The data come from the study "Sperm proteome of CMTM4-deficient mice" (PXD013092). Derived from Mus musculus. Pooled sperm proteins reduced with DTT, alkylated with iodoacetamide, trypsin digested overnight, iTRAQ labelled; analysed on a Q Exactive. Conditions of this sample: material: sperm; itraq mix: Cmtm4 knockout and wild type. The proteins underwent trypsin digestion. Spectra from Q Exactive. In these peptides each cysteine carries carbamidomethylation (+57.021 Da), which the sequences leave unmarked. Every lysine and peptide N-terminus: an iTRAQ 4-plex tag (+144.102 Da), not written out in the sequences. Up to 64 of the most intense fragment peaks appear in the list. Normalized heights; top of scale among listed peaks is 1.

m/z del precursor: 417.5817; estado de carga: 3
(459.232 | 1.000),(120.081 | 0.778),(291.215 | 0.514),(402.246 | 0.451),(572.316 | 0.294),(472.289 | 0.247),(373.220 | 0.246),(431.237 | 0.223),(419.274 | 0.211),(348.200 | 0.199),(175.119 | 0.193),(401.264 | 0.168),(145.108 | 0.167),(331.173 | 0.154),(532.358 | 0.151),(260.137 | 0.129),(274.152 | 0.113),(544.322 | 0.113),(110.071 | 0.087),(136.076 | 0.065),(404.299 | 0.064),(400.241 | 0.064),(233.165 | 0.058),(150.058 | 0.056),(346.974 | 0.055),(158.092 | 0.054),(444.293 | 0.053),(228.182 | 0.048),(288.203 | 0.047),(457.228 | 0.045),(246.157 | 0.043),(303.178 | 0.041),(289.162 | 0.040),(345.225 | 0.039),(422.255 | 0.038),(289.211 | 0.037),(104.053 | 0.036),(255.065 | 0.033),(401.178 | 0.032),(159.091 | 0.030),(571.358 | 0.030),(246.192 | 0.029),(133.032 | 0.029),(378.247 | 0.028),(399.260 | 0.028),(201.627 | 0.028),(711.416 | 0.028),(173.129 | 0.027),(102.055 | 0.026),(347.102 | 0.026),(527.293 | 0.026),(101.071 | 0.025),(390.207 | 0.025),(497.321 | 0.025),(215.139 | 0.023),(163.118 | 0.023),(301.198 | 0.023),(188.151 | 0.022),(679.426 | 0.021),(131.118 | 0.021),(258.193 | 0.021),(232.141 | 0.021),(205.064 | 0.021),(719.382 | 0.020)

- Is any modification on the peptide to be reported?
  No, none.

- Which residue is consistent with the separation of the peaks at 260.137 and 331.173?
  Observed 71.036, residue mass 71.037, matched to alanine (A).

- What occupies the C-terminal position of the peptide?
  Lysine, written K.

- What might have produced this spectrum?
  #1 DAQLFIQK [99%]

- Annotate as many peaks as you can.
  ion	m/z
y1 +K	291.215
y2 +Q	419.274
y3 +I	532.358
y4 +F	679.426
b1 +D	260.137
b2 +A	331.173
b3 +Q	459.232
b4 +L	572.316
b5 +F	719.382
y2-H2O	401.264
y2-NH3	402.246
y2-NH3++	201.627
a1	232.141
a2	303.178
a3	431.237
a4	544.322
immonium Q	101.071
immonium F	120.081
tag ion	145.108

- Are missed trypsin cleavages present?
  Count: 0.

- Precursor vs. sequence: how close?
  The calculated m/z equals 417.5831; accordingly, the error equals -3.3 ppm.

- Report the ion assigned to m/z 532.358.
  m/z 532.358 is due to y3, that is, the last 3 residues (IQK), charge 1+.

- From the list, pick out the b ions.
  b1, b2, b3, b4 and b5.